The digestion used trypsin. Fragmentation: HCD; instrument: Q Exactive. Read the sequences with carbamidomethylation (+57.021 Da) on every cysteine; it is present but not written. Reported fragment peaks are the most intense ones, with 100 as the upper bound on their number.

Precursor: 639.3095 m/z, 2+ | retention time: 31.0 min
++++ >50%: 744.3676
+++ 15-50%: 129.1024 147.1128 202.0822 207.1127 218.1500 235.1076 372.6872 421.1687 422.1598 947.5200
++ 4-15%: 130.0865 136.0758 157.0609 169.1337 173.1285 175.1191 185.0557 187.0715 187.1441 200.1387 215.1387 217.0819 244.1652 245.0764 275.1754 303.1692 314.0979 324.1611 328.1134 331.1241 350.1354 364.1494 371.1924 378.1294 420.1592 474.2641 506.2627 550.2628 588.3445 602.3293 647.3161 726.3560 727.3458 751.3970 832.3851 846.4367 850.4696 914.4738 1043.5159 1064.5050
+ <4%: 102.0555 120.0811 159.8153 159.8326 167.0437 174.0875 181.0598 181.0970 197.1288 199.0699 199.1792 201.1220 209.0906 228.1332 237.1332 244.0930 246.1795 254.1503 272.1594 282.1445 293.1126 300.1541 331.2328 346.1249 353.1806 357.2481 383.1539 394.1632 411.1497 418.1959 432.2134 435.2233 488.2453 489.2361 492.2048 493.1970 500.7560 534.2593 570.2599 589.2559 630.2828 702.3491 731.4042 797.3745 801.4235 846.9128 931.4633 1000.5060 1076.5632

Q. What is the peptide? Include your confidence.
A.
* AYEGIPPPYDR | 0.99

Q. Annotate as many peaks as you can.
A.
102.0555 immonium E
136.0758 immonium Y
175.1191 y1
207.1127 a2
235.1076 b2
282.1445 internal EGI-18
300.1541 internal EGI
324.1611 y5(2+)
350.1354 internal YEG
364.1494 b3
372.6872 y6(2+)
421.1687 b4
506.2627 a5
534.2593 b5
550.2628 y4
570.2599 internal PPPYD
630.2828 y5-17
647.3161 y5
726.3560 y6-18
727.3458 y6-17
744.3676 y6
914.4738 y8
1043.5159 y9

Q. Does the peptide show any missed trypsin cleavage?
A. No missed sites.

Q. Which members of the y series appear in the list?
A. y1, y4, y5, y6, y8 and y9.

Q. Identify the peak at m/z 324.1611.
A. The peak at m/z 324.1611 belongs to y5(2+), i.e. the last 5 residues (PPYDR), charge 2+.

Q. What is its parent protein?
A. Large ribosomal subunit protein uL13 (PSYICH_LOCUS9461, A0A9P0GGL5), residues 106 to 116.